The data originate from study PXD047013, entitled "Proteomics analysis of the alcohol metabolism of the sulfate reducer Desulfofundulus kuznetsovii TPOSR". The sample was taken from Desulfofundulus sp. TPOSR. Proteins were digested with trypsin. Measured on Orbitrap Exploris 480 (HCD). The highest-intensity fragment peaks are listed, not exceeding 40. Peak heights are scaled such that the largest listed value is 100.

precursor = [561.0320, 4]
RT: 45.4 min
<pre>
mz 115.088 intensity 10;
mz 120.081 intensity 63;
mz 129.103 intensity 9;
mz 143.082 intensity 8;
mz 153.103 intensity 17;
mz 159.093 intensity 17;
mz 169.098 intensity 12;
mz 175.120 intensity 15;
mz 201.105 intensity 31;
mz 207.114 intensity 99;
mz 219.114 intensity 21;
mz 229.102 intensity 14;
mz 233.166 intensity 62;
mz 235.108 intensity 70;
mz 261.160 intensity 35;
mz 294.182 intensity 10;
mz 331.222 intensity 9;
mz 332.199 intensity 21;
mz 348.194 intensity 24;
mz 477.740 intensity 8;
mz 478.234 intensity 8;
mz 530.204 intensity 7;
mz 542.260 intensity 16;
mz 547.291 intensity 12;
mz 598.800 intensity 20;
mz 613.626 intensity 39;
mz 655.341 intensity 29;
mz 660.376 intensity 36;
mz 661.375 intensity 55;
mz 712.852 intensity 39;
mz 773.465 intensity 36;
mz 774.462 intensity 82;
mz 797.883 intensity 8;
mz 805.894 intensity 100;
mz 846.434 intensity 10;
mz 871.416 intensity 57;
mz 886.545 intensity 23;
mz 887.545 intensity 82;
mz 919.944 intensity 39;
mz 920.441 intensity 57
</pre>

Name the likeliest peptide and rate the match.
IFAAPMWDIIEHMEPERR
Confidence in the match: 99%
Other candidates: -

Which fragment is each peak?
m/z 175.120: y1 +R
m/z 331.222: y2 +R
m/z 477.740: y7²⁺
m/z 542.260: y8²⁺ +E
m/z 598.800: y9²⁺ +I
m/z 655.341: y10²⁺ +I
m/z 805.894: y12²⁺ +WD
m/z 871.416: y13²⁺ +M
m/z 919.944: y14²⁺ +P
m/z 613.626: y14³⁺
m/z 478.234: y15⁴⁺ +A
m/z 261.160: b2 +IF
m/z 332.199: b3 +A
m/z 712.852: b12²⁺
m/z 233.166: a2
m/z 115.088: int AA-CO
m/z 143.082: int AA
m/z 169.098: int AP
m/z 201.105: int PM-CO
m/z 219.114: int FA
m/z 229.102: int PM
m/z 120.081: immonium F
m/z 159.093: immonium W
m/z 920.441: y14²⁺ 13C